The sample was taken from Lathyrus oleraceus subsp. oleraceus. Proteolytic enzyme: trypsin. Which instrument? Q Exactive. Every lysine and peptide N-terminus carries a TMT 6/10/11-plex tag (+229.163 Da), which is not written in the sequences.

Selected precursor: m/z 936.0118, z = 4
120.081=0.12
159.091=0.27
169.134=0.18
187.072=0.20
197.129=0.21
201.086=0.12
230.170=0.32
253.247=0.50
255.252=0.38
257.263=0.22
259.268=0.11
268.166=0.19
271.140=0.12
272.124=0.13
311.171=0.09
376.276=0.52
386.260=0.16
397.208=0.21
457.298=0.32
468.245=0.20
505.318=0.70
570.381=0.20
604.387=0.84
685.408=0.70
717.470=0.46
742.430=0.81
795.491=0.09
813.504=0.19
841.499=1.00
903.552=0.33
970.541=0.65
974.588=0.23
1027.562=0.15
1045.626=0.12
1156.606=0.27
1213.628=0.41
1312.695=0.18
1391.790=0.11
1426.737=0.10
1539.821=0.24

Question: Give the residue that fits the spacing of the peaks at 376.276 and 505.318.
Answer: Between the peaks lies a gap of 129.042, matching glutamate (E), for which the residue mass is 129.043.

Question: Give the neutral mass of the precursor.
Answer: With 1.00728 as the proton mass, (m/z − 1.00728) × 4 = 3740.018 Da.

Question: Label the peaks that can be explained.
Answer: y1 376.276, y2 505.318, y3 604.387, y4 717.470, y5 903.552, y6 974.588, y7 1045.626, y11 1391.790, b2 386.260, b3 457.298, b4 570.381, b5 685.408, b6 742.430, b7 841.499, b8 970.541, b9 1027.562, b10 1156.606, b11 1213.628, b12 1312.695, b13 1426.737, b14 1539.821, a7 813.504, int(PV-CO) 169.134, int(EG) 187.072, int(PV) 197.129, int(AE) 201.086, int(PVA) 268.166, int(GVN) 271.140, int(DGV) 272.124, int(EPVA) 397.208, int(PVAEA) 468.245, imm F 120.081, imm W 159.091, tag ion 230.170

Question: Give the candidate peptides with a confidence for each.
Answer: GVALDGVEGEGVNLTEPVAEAIGAAFAAWLVEK (confidence 0.99)